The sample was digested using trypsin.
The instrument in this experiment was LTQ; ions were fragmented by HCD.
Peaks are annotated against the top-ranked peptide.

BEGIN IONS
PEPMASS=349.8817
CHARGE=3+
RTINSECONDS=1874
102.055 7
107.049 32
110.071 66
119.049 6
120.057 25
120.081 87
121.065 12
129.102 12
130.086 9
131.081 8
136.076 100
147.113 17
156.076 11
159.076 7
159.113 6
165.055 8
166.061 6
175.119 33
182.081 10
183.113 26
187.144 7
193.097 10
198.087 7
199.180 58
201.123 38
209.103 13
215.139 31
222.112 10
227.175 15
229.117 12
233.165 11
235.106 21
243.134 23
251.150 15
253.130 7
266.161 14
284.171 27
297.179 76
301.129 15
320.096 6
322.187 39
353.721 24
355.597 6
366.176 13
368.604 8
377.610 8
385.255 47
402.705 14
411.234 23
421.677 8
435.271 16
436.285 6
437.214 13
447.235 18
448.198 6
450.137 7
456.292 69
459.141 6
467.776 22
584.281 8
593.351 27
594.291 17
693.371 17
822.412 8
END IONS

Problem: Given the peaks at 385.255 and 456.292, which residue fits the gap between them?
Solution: The gap equals 71.037 and corresponds to alanine (A), which has a residue mass of 71.037.

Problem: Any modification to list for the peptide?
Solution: No modification to report.

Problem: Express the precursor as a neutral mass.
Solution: M = (m/z − 1.00728) × 3 = 1046.623 Da.

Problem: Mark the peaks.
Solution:
297.179 → y5 2+
456.292 → y4
110.071 → H immonium
199.180 → a2
385.255 → y3
322.187 → LHA internal
175.119 → y1
593.351 → y5
353.721 → y6 2+
411.234 → y7 2+
467.776 → y8 2+
227.175 → b2
366.176 → DLH internal
437.214 → DLHA internal

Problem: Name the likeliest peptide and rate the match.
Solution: LLDLHAPIR
Certainty: 0.99

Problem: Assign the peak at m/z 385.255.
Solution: The peak at m/z 385.255 is assigned to y3, which represents the last 3 residues (PIR), charge 1+.

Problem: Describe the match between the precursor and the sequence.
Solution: The deviation from the calculated m/z of 349.8818 is -0.4 ppm.

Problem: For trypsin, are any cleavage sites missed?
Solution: There are none.

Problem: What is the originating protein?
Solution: Serine/threonine-protein phosphatase PP1 isozyme 8 (TOPP8, O82734), residues 54 to 62; number of other genes with the same peptide: 2.